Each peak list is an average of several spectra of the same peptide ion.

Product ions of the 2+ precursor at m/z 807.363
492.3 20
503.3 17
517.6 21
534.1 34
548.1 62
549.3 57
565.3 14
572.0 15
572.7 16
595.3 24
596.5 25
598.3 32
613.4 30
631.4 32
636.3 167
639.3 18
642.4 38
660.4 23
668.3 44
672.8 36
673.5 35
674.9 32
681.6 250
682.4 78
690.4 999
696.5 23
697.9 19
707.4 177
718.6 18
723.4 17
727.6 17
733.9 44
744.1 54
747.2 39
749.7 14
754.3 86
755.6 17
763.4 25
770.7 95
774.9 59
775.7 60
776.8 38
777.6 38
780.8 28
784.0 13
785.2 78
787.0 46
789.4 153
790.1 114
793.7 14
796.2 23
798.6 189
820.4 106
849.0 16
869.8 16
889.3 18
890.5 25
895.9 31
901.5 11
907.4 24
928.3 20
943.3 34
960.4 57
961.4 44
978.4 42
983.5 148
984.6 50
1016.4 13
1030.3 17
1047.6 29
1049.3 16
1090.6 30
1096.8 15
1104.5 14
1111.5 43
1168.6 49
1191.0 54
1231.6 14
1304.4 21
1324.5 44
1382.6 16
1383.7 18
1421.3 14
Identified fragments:
y4 492.3
y5 +G 549.3
y6 +S 636.3
y7 +A 707.4
y8 +L 820.4
y9 +Y 983.5
y10 +Q 1111.5
y11 +G 1168.6
y13^2 +PN 690.4
y14^2 +S 733.9
b6 631.4
b8 +YL 907.4
y13-H2O^2 681.6
b6-H2O 613.4
b8-NH3 890.5
b10-H2O 1047.6
precursor-H2O^2 798.6
y9 isotope 984.6
Candidate sequences:
  FSPNGQYLASGSDDR (secure, 99%)
PTMs: none; Share of listed intensity explained: 52%; Bonds covered: 10 of 14; From protein: Protein hir1 (hip1, P87314); Residues: 82-96; Protein's organism: Schizosaccharomyces pombe; Order not shown by the fragments: P3-N4, S12-R15

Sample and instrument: The sample under study is from Schizosaccharomyces pombe. Note that fragmentation was by CID. Fragment tolerance: 0.5 m/z.